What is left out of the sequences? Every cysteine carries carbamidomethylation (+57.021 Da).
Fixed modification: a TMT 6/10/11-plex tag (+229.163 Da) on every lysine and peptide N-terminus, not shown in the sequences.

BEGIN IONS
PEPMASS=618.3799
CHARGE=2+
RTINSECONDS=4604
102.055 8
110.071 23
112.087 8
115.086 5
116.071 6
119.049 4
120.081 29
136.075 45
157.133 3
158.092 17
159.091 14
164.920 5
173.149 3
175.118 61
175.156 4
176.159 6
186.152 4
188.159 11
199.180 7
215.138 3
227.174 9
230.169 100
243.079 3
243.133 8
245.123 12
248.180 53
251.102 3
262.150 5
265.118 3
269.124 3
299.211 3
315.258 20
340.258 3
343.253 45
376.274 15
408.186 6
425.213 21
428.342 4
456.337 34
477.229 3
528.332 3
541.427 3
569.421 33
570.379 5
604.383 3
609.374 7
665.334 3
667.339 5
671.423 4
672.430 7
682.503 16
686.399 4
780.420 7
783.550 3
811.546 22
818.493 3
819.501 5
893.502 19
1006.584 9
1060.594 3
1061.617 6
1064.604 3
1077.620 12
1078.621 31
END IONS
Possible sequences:
* LLILEYSR, 99%
Mods: only the fixed ones
Molecular formula: C55[13C]4H99N12[15N]O15
Monoisotopic mass: 1234.7488 Da
Precursor error: -2.9 ppm
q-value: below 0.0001
Protein: Nardilysin (Nrdc, Q8BHG1)
Location: 829-836
Precursor neutral mass: 1234.745 Da
Residues whose order the peaks leave open: none
What each peak is:
- y1, 175.118
- y2, 262.150
- y3, 425.213
- y5, 667.339
- y6, 780.420
- y7, 893.502
- b1, 343.253
- b2, 456.337
- b3, 569.421
- b4, 682.503
- b5, 811.546
- y1-NH3, 158.092
- y2-NH3, 245.123
- y3-NH3, 408.186
- a1, 315.258
- a2, 428.342
- a3, 541.427
- a5, 783.550
- precursor-H2O(2+), 609.374
- int. LI-CO, 199.180
- int. LE-CO, 215.138
- int. LI, 227.174
- int. LE, 243.133
- int. YS, 251.102
- int. LIL, 340.258
- imm. E, 102.055
- imm. R-NH3, 112.087
- imm. Y, 136.075
- intact tag, 230.169

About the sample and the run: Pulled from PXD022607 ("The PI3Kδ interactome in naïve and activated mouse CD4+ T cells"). Sample organism: Mus musculus. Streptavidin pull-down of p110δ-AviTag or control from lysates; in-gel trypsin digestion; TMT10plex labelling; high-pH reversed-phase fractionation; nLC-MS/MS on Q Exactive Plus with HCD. Recorded for this sample: material: CD4+ T cell blasts; extract: streptavidin affinity purification; mixed: p110δ-AviTag vs control pull-down, unstimulated vs TCR-stimulated. Cleaved with trypsin. Data were collected with HCD fragmentation on Q Exactive Plus.